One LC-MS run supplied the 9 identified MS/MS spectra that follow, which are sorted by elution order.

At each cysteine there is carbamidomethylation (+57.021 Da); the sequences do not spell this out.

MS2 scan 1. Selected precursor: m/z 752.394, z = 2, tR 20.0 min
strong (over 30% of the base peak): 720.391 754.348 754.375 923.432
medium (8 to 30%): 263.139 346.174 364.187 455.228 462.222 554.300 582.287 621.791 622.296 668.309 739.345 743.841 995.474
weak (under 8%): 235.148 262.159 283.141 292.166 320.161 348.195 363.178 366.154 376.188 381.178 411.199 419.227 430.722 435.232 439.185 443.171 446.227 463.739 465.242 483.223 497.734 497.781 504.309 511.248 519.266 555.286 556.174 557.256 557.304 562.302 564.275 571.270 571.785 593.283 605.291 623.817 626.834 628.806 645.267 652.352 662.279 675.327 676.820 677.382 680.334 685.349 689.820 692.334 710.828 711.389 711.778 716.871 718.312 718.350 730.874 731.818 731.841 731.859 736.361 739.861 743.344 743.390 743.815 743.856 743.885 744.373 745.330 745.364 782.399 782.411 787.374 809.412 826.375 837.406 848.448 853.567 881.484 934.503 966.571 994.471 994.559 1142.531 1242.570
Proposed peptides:
#1 AESLRPQVLEM[+15.9949]SK [0.90]
Theoretical neutral mass: 1502.7763 Da
Ion assignments:
y(3): 381.178
y(11)++: 652.352
y(12)++: 716.871
b(5): 557.304
b(7): 782.411
b(8): 881.484
b(9): 994.559
b(9)++: 497.781
b(10)++: 562.302
y(5)-H2O: 605.291
y(8)-H2O++: 465.242
a(9): 966.571
parent-CH4SO++: 720.391
parent-H2O++: 743.390
parent-NH3++: 743.885
Likely co-fragmented peptide: YVTFAPSAPGHDSR/2 at m/z 752.86, with b(2) 263.139, b(3) 364.187, b(5) 582.287, y(6) 668.309, y(7) 739.345, y(8) 826.375, b(8) 837.406, y(9) 923.432, y(10) 994.471

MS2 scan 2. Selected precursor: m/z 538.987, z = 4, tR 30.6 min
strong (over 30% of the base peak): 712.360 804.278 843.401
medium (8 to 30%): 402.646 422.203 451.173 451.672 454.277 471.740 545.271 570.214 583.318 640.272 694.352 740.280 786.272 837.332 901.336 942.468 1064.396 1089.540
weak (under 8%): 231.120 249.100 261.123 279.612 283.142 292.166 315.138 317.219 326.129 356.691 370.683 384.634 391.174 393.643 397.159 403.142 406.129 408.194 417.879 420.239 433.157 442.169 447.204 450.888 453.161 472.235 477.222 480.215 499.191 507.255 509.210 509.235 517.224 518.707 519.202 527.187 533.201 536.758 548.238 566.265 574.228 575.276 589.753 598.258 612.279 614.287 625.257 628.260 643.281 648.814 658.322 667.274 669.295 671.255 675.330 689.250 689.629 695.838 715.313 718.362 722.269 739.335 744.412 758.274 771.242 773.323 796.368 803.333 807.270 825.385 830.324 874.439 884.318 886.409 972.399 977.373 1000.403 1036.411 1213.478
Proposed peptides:
#1 SM[+15.9949]THTDDPYFVMEEHLGK [0.99]
Theoretical neutral mass: 2151.9241 Da
Ion assignments:
y(3): 317.219
y(4): 454.277
y(5): 583.318
y(5)++: 292.166
y(6): 712.360
y(6)++: 356.691
y(7): 843.401
y(7)++: 422.203
y(8): 942.468
y(8)++: 471.740
y(9): 1089.540
y(9)++: 545.271
y(11)++: 675.330
b(5): 574.228
b(6): 689.250
b(7): 804.278
b(7)++: 402.646
b(8): 901.336
b(8)++: 451.173
b(9): 1064.396
y(6)-H2O: 694.352
y(7)-H2O: 825.385
y(9)-NH3++: 536.758
b(6)-CH4SO: 625.257
b(6)-H2O: 671.255
b(7)-CH4SO: 740.280
b(7)-H2O: 786.272
b(7)-H2O++: 393.643
b(8)-CH4SO: 837.332
b(8)-H2O++: 442.169
b(9)-CH4SO: 1000.403
internal PY: 261.123
internal PYF: 408.194
internal EEHL: 509.235
b(8)++ M+1: 451.672

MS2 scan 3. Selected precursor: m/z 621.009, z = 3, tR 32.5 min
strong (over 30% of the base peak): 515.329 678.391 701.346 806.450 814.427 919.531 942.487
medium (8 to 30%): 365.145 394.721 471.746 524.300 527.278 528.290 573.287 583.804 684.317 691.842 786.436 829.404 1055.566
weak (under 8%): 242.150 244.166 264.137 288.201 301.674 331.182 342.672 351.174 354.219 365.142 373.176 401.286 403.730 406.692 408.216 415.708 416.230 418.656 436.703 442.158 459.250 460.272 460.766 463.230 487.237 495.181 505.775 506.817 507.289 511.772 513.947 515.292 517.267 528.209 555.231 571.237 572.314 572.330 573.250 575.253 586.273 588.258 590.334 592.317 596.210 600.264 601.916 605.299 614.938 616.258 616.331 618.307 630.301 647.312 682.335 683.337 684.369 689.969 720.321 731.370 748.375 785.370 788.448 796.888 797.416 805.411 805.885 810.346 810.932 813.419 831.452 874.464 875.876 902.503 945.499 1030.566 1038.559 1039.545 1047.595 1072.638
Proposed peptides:
#1 IKESDQIQLQYNLIR [0.99]
Theoretical neutral mass: 1860.0105 Da
Ion assignments:
y(2): 288.201
y(3): 401.286
y(4): 515.329
y(5): 678.391
y(6): 806.450
y(6)++: 403.730
y(7): 919.531
y(7)++: 460.272
y(8): 1047.595
y(8)++: 524.300
y(14)++: 874.464
b(5): 573.287
b(6): 701.346
b(6)++: 351.174
b(7): 814.427
b(8): 942.487
b(8)++: 471.746
b(9): 1055.566
b(9)++: 528.290
b(10)++: 592.317
y(5)-NH3++: 331.182
y(7)-NH3: 902.503
y(8)-NH3: 1030.566
y(9)-NH3++: 572.330
b(6)-H2O: 683.337
b(6)-NH3: 684.317
b(8)-NH3++: 463.230
b(10)-NH3++: 583.804
a(7): 786.436
internal QI: 242.150

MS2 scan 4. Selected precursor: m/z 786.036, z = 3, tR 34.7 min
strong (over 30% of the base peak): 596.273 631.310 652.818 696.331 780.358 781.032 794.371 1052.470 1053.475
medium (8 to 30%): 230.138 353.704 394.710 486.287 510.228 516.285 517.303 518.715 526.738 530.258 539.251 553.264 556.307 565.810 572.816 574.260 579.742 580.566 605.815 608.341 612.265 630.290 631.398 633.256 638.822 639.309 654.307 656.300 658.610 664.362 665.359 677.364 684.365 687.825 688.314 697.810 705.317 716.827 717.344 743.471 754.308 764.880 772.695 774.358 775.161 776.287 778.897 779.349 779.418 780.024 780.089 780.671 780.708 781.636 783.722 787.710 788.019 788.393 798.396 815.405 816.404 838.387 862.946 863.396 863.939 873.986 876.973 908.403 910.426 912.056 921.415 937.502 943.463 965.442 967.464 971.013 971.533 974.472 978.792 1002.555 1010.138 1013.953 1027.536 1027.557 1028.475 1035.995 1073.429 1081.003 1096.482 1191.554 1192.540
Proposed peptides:
#1 KEQVAQMFDNISGNYDNLNR [0.99]
Theoretical neutral mass: 2355.0914 Da
Ion assignments:
y(4): 516.285
y(5): 631.310
y(6): 794.371
y(7): 908.403
y(8): 965.442
y(9): 1052.470
y(9)++: 526.738
y(12)++: 697.810
b(5): 556.307
b(6): 684.365
b(7): 815.405
b(9)++: 539.251
b(10): 1191.554
b(10)++: 596.273
b(11)++: 652.818
b(12)++: 696.331
b(15)++: 863.396
b(12)-NH3++: 687.825
parent-H2O+++: 780.024
parent-NH3+++: 780.358
y(9) M+1: 1053.475

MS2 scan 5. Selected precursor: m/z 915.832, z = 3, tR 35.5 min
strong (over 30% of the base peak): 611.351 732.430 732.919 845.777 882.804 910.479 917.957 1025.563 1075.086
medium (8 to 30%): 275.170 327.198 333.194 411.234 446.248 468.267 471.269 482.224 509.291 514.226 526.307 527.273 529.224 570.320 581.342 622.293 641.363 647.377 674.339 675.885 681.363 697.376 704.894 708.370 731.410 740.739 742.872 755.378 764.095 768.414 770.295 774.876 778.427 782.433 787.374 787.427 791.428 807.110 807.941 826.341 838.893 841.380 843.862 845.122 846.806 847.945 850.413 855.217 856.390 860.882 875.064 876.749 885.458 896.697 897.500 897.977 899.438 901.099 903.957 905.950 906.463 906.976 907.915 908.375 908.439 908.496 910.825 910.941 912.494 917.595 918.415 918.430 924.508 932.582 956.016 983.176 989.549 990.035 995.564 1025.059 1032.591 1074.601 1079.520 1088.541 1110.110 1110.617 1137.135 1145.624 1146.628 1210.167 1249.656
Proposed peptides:
#1 VLNEAAVAGKVDDLEGLKENVIVGHR [0.90]
Theoretical neutral mass: 2744.4821 Da
Ion assignments:
y(4): 468.267
y(5): 581.342
y(9)++: 526.307
y(11)++: 611.351
y(12)++: 675.885
y(13)++: 732.430
y(18)++: 989.549
y(19)++: 1025.059
y(20)++: 1074.601
y(21)++: 1110.110
y(22)++: 1145.624
y(23)++: 1210.167
y(24)+++: 845.122
b(3): 327.198
b(5): 527.273
b(7): 697.376
b(8): 768.414
b(17)++: 847.945
y(8)-NH3: 906.463
y(22)-NH3++: 1137.135
y(19)++ M+1: 1025.563
y(21)++ M+1: 1110.617

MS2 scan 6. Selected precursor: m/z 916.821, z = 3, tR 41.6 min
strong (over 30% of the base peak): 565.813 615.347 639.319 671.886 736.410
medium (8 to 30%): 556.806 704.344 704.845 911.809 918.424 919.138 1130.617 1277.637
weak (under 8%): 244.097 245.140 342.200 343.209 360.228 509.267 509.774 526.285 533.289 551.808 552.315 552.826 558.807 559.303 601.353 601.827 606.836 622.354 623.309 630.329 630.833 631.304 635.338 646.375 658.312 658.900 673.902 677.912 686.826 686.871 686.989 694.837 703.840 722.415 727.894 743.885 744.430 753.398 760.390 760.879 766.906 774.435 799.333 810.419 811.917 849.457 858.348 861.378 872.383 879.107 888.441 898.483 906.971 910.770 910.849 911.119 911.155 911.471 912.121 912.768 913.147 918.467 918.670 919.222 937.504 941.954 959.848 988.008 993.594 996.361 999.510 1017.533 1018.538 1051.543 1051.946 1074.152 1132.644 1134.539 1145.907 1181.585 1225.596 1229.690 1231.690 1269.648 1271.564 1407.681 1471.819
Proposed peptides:
#1 VLFIDRDGTIVLEPENYQLDSLAK [0.99]
Theoretical neutral mass: 2747.4382 Da
Ion assignments:
y(5): 533.289
y(6): 646.375
y(7): 774.435
y(8): 937.504
y(9): 1051.543
y(11): 1277.637
y(11)++: 639.319
y(12)++: 703.840
y(13)++: 760.390
b(3): 360.228
b(6): 744.430
b(9): 1017.533
b(9)++: 509.267
b(10): 1130.617
b(10)++: 565.813
b(11): 1229.690
b(11)++: 615.347
b(12)++: 671.886
b(13): 1471.819
b(13)++: 736.410
b(15)++: 849.457
b(17)++: 988.008
y(12)-H2O++: 694.837
b(8)-H2O: 898.483
b(9)-H2O: 999.510
b(10)-H2O++: 556.806
b(11)-NH3++: 606.836
b(13)-NH3++: 727.894
parent-NH3+++: 911.155
internal VLE: 342.200
y(12)++ M+1: 704.344
y(12)++ M+2: 704.845

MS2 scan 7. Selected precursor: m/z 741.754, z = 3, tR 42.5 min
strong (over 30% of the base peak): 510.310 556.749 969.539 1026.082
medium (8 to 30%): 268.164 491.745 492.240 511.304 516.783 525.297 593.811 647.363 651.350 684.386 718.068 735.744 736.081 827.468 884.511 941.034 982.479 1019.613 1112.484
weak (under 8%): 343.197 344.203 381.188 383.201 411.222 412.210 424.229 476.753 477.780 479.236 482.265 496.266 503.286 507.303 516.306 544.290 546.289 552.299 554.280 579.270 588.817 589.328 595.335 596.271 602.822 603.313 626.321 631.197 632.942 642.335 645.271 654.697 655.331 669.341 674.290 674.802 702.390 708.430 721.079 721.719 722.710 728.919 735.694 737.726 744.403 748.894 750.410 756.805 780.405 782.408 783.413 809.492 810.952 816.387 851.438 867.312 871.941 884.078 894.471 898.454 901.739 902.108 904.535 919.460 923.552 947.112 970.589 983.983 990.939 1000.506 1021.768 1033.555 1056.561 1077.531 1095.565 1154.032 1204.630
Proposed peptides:
#1 ATIGNLNNHIGVPLTLLSFTK [0.99]
Theoretical neutral mass: 2222.2423 Da
Ion assignments:
y(4): 482.265
y(5): 595.335
y(6): 708.430
y(9): 1019.613
y(9)++: 510.310
y(15)++: 827.468
y(17)++: 941.034
y(18)++: 969.539
y(19)++: 1026.082
b(4): 343.197
b(12): 1204.630
b(12)++: 602.822
b(13)++: 651.350
y(8)-H2O: 904.535
b(3)-H2O: 268.164
b(8)-H2O: 780.405
b(11)-H2O++: 544.290
b(12)-H2O++: 593.811
b(13)-H2O++: 642.335
parent-H2O+++: 735.744
parent-NH3+++: 736.081
internal LNNH: 479.236

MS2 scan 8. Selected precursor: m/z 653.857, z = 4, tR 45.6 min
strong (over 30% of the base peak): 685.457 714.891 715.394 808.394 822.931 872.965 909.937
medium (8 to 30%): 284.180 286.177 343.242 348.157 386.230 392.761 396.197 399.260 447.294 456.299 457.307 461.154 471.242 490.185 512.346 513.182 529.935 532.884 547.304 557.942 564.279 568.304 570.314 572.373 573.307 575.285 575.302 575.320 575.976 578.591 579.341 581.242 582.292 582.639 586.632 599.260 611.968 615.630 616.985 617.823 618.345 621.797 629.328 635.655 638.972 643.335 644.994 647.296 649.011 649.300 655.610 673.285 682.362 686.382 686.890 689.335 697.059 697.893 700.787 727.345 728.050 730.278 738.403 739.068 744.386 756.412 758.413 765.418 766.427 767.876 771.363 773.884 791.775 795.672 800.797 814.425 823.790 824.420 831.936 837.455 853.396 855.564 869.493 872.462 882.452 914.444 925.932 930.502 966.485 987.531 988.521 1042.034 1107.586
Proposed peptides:
#1 SVVIIEDIVDTGNTIEELKHLFK [0.90]
Theoretical neutral mass: 2611.4109 Da
Ion assignments:
y(9)+++: 386.230
y(11)++: 686.382
y(12)++: 714.891
y(13)++: 765.418
y(14)++: 822.931
y(15)++: 872.462
y(19)++: 1107.586
b(3): 286.177
b(4): 399.260
b(5): 512.346
b(7): 756.412
b(8): 869.493
y(14)-NH3++: 814.425
y(18)-H2O++: 1042.034
b(7)-H2O: 738.403
internal IIED: 471.242
y(12)++ M+1: 715.394

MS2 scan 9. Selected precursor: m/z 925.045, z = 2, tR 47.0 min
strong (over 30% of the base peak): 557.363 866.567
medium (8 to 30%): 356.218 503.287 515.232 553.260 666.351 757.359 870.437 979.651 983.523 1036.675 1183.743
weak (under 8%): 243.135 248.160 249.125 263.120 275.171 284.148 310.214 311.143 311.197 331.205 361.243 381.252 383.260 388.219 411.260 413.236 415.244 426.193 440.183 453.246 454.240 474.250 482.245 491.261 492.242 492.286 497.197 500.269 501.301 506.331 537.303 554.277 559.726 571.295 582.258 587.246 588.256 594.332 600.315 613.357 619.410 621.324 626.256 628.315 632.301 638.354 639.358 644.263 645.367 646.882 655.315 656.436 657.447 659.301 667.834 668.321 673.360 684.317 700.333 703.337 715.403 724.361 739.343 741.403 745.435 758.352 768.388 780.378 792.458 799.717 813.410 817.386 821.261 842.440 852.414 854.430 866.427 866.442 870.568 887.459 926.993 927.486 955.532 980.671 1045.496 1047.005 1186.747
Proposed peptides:
#1 ILEFYFGIPIVPVITK [0.99]
Theoretical neutral mass: 1848.0801 Da
Ion assignments:
y(2): 248.160
y(3): 361.243
y(5): 557.363
y(6): 656.436
y(8): 866.567
y(9): 979.651
y(10): 1036.675
y(11): 1183.743
b(3): 356.218
b(4): 503.287
b(5): 666.351
b(6): 813.410
b(7): 870.437
b(8): 983.523
a(5): 638.354
a(7): 842.440
a(8): 955.532
internal LE: 243.135
internal PIV: 310.214
internal GIPI: 381.252
internal PVIT: 411.260
internal EFY: 440.183
internal PIVPV: 506.331
internal FYFG: 515.232
internal EFYF: 587.246

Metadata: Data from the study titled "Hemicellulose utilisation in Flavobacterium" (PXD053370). The biological source of the sample is Flavobacterium sp. F52. Sample details: strain: DSM2064 (UW101); material: whole cells; medium: minimal A medium with glucose. Protease used: trypsin. MS instrument: Orbitrap Fusion.